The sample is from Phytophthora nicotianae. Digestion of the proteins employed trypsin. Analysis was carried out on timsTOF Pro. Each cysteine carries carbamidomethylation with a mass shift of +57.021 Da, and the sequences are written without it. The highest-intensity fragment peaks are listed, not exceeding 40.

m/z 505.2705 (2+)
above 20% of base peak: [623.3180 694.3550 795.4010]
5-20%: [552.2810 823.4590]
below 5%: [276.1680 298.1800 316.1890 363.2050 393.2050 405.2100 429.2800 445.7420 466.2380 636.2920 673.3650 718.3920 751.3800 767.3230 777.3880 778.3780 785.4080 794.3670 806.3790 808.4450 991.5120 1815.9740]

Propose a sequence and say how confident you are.
TITAAFETR [99%]

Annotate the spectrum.
* 276.1680 = y2
* 298.1800 = b3-H2O
* 316.1890 = b3
* 405.2100 = y3
* 445.7420 = y8-H2O^2
* 552.2810 = y4
* 623.3180 = y5
* 694.3550 = y6
* 777.3880 = y7-H2O
* 778.3780 = y7-NH3
* 795.4010 = y7

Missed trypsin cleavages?
None present.

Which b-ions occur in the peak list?
b3.

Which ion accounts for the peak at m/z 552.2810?
m/z 552.2810 is due to y4, that is, the last 4 residues (FETR), charge 1+.

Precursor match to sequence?
That is an error of +2.4 ppm, since the calculated m/z is 505.2693.